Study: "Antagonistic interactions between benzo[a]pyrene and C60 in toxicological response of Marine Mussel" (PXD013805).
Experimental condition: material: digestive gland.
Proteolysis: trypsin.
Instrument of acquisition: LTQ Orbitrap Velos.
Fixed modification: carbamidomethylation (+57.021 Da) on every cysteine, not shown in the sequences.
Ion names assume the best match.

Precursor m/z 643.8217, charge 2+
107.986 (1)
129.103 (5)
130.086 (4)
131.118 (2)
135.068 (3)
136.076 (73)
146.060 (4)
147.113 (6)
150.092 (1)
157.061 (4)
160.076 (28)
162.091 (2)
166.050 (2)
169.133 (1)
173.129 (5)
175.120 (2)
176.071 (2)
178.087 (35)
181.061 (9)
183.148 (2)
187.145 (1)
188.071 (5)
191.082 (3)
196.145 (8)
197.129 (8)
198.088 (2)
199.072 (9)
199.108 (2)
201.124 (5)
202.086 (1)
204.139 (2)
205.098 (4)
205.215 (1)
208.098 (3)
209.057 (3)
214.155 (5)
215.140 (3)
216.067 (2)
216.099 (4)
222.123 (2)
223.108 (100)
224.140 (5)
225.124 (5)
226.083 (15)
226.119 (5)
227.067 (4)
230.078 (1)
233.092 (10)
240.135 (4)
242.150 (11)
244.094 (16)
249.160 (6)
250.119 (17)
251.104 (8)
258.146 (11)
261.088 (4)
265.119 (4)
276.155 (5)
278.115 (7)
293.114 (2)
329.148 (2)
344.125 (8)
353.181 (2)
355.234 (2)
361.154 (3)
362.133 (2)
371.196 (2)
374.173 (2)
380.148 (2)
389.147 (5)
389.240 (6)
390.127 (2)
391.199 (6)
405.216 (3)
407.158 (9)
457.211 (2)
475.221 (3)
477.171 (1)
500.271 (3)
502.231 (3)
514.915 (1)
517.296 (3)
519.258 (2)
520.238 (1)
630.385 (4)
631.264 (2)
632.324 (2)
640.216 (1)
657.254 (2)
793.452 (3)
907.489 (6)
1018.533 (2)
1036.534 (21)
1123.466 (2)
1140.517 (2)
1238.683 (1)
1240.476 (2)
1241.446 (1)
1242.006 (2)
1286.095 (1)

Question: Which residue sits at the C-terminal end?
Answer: Lysine, i.e. K.

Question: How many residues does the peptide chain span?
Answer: Length: 10 residues.

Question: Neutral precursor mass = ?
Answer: 1285.629 Da, found by subtracting 1.00728 from the m/z and multiplying the difference by 2.

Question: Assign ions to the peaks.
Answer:
m/z 129.103: y1-H2O
m/z 130.086: y1-NH3
m/z 136.076: immonium Y
m/z 147.113: y1
m/z 214.155: int(LQ-CO)
m/z 216.099: int(EN-CO)
m/z 223.108: a2
m/z 226.083: int(EN-H2O)
m/z 233.092: b2-H2O
m/z 242.150: int(LQ)
m/z 244.094: int(EN)
m/z 250.119: int(NY-CO)
m/z 251.104: b2
m/z 258.146: y2-H2O
m/z 265.119: int(YE-CO)
m/z 276.155: y2
m/z 278.115: int(NY)
m/z 293.114: int(YE)
m/z 353.181: int(QLE-H2O)
m/z 355.234: int(LQL)
m/z 362.133: b3-H2O
m/z 371.196: int(QLE)
m/z 380.148: b3
m/z 389.147: int(YEN-H2O)
m/z 389.240: y3
m/z 391.199: int(NYL)
m/z 405.216: int(YLQ)
m/z 407.158: int(YEN)
m/z 477.171: b4-NH3
m/z 500.271: y4-NH3
m/z 517.296: y4
m/z 519.258: int(NYLQ)
m/z 520.238: int(ENYL)
m/z 630.385: y5
m/z 640.216: b5-NH3
m/z 657.254: b5
m/z 793.452: y6
m/z 907.489: y7
m/z 1018.533: y8-H2O
m/z 1036.534: y8
m/z 1140.517: b9

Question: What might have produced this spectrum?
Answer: {"SYENYLQLEK": "near certain"}